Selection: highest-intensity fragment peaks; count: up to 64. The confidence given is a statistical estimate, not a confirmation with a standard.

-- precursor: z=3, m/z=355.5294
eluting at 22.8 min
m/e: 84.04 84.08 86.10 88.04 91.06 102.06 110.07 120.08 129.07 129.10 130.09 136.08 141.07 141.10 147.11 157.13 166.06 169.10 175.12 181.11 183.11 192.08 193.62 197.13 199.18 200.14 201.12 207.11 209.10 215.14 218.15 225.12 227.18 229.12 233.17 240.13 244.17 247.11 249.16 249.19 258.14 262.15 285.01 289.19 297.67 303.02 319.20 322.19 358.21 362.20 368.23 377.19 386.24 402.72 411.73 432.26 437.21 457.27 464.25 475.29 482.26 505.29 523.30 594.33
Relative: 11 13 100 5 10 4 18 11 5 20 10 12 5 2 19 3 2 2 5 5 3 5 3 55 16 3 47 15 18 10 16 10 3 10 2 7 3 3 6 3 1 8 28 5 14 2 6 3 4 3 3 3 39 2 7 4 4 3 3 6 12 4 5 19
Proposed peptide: ELDLAHPAAK 0.50; EIDLAHPAAK 0.50
The I/L forms fit the peaks equally well.
Explained peaks, taking the likeliest candidate:
imm(E-H2O): 84.04
imm(K-NH3): 84.08
imm(L/I): 86.10
imm(D): 88.04
a1: 102.06
imm(H): 110.07
y1-H2O: 129.10
y1-NH3: 130.09
int PA-CO: 141.10
y1: 147.11
int PA: 169.10
int AH-CO: 181.11
y4++: 193.62
y2-H2O: 200.14
y2-NH3: 201.12
int AH: 209.10
a2: 215.14
y2: 218.15
b2-H2O: 225.12
int LD: 229.12
int PAA: 240.13
y5++: 262.15
y3: 289.19
y6++: 297.67
int LAH: 322.19
y4-H2O: 368.23
int AHPA: 377.19
y4: 386.24
y8-H2O++: 402.72
y8++: 411.73
int DLAH: 437.21
y5: 523.30
y6: 594.33

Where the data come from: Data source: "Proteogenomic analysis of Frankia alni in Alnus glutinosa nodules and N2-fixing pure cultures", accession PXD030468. Experimental condition: organism: Frankia alni; strain: ACN14a. The digest was prepared with trypsin. Mass spectrometer: Q Exactive HF.